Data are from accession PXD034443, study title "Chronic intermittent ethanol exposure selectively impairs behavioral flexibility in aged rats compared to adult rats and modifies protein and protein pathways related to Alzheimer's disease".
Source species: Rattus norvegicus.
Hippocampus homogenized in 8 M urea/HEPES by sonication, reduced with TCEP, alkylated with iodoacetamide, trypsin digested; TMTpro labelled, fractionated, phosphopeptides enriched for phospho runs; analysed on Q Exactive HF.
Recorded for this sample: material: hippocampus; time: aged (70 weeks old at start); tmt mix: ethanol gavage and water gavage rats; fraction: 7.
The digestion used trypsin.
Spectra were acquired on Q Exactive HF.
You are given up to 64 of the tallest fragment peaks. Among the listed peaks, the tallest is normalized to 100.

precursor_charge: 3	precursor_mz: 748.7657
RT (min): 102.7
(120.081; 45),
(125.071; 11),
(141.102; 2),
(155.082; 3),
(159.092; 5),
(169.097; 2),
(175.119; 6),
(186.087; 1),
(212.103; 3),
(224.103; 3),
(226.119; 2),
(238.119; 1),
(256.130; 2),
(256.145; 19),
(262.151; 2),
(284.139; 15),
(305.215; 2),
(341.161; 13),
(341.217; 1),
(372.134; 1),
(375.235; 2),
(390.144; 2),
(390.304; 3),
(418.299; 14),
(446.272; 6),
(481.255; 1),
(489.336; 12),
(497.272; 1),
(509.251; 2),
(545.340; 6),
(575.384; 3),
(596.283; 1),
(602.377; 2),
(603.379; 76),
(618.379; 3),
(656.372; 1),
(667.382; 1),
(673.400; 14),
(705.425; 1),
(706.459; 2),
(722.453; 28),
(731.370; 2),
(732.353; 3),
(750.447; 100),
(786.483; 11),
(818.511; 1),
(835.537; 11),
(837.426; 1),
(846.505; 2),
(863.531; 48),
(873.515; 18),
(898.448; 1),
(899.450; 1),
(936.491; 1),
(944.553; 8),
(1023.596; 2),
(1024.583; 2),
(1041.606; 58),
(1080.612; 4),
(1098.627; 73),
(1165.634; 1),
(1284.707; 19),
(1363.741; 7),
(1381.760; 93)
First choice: [TMTpro]-LANFIPWGPASIQVALSR [99%]
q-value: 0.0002
Peak annotations:
(120.081; 45) "immonium F",
(125.071; 11) "unknown",
(141.102; 2) "int PA-CO",
(155.082; 3) "int GP",
(159.092; 5) "immonium W",
(169.097; 2) "int PA",
(175.119; 6) "y1+",
(186.087; 1) "int AN",
(212.103; 3) "unknown",
(224.103; 3) "unknown",
(226.119; 2) "int GPA",
(238.119; 1) "int PAS-H2O",
(256.130; 2) "int PAS",
(256.145; 19) "int PW-CO",
(262.151; 2) "y2+",
(284.139; 15) "int PW",
(305.215; 2) "tag ion",
(341.161; 13) "int PWG",
(341.217; 1) "int IQV",
(372.134; 1) "unknown",
(375.235; 2) "y3+",
(390.144; 2) "unknown",
(390.304; 3) "a1+",
(418.299; 14) "b1+",
(446.272; 6) "y4+",
(481.255; 1) "unknown",
(489.336; 12) "b2+",
(497.272; 1) "int PASIQ",
(509.251; 2) "int PWGPA",
(545.340; 6) "y5+",
(575.384; 3) "a3+",
(596.283; 1) "int PWGPAS",
(602.377; 2) "unknown",
(603.379; 76) "b3+",
(618.379; 3) "unknown",
(656.372; 1) "y6-NH3+",
(667.382; 1) "unknown",
(673.400; 14) "y6+",
(705.425; 1) "unknown",
(706.459; 2) "unknown",
(722.453; 28) "a4+",
(731.370; 2) "unknown",
(732.353; 3) "unknown",
(750.447; 100) "b4+",
(786.483; 11) "y7+",
(818.511; 1) "unknown",
(835.537; 11) "a5+",
(837.426; 1) "unknown",
(846.505; 2) "b5-NH3+",
(863.531; 48) "b5+",
(873.515; 18) "y8+",
(898.448; 1) "unknown",
(899.450; 1) "unknown",
(936.491; 1) "unknown",
(944.553; 8) "y9+",
(1023.596; 2) "y10-H2O+",
(1024.583; 2) "y10-NH3+",
(1041.606; 58) "y10+",
(1080.612; 4) "y11-H2O+",
(1098.627; 73) "y11+",
(1165.634; 1) "unknown",
(1284.707; 19) "y12+",
(1363.741; 7) "y13-H2O+",
(1381.760; 93) "y13+"